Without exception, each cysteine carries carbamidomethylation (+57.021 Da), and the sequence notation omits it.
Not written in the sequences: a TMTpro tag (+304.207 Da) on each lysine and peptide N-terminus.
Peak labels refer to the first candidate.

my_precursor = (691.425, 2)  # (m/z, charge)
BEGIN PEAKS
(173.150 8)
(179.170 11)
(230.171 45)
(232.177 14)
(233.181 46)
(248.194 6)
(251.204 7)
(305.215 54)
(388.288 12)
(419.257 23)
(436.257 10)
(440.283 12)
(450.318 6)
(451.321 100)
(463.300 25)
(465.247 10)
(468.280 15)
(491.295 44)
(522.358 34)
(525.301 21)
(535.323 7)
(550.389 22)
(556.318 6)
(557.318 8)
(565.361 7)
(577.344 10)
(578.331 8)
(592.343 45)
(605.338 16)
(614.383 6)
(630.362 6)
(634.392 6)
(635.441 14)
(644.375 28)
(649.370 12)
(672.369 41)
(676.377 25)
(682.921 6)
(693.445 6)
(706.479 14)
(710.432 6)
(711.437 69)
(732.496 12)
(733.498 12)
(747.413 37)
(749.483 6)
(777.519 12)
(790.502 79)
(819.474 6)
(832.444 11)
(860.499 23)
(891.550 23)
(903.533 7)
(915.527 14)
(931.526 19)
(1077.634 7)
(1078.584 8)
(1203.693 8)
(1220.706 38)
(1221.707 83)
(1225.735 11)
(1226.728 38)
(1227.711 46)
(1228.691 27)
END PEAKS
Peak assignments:
m/z 451.321: y1+ +K
m/z 522.358: y2+ +A
m/z 635.441: y3+ +I
m/z 706.479: y4+ +A
m/z 777.519: y5+ +A
m/z 419.257: b1+ +N
m/z 605.338: b2+ +W
m/z 676.377: b3+ +A
m/z 747.413: b4+ +A
m/z 860.499: b5+ +I
m/z 931.526: b6+ +A
m/z 577.344: a2+
m/z 903.533: a6+
m/z 682.921: p-NH3++
m/z 305.215: intact tag
Candidate: NWAAIAK
Confidence: 99%
Elemental formula: C52[13C]14H106N12[15N]4O15
Calculated mass: 1380.8375 Da
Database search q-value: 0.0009
Taxon: Homo sapiens
Precursor neutral mass: 1380.835 Da
Order not fixed by the main ion series: none

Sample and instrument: Sample origin: Homo sapiens. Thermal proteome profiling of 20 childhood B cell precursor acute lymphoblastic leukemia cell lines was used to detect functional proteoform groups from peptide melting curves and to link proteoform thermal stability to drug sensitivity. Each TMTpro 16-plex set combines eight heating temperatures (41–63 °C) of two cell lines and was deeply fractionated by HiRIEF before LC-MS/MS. Enzymatic digestion was performed using trypsin. The mass spectrometer used was Q Exactive HF, with HCD as the fragmentation method.